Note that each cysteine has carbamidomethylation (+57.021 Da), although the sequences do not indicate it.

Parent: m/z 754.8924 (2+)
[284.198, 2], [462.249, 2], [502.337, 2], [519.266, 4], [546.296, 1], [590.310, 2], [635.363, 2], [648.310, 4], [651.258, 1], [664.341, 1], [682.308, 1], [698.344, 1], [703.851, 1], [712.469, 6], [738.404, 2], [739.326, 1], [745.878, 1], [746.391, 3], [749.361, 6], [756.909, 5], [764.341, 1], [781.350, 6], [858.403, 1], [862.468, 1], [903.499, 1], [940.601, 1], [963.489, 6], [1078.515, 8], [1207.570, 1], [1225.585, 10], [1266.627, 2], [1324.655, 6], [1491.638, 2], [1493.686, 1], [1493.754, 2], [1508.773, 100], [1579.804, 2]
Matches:
1. LAVFDK[hydroxyisobutyryl]TEGTWR (90%)
Molecular formula: C69H105N17O21; Calculated mass: 1507.7671 Da; Precursor error: +2.1 ppm; Share of listed intensity explained: 77%; Backbone bonds with an ion: 9 of 11; Source protein: Serine protease hepsin (Hpn, O35453); Taxon: Mus musculus
Peaks accounted for: p = 1508.773, y9 = 1225.585, y8 = 1078.515, y10 = 1324.655, y6 = 749.361, y7 = 963.489, y5 = 648.310, y4 = 519.266, p-NH3++ = 746.391, y3 = 462.249, b3 = 284.198, b5 = 546.296, p-H2O++ = 745.878, y11++ = 698.344, y9-H2O = 1207.570

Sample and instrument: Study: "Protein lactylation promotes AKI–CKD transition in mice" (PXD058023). The sample material stems from Mus musculus. Protein cleavage by trypsin. Which instrument? timsTOF Pro. Fragments with a clear isotope pattern were recalculated as singly charged ions.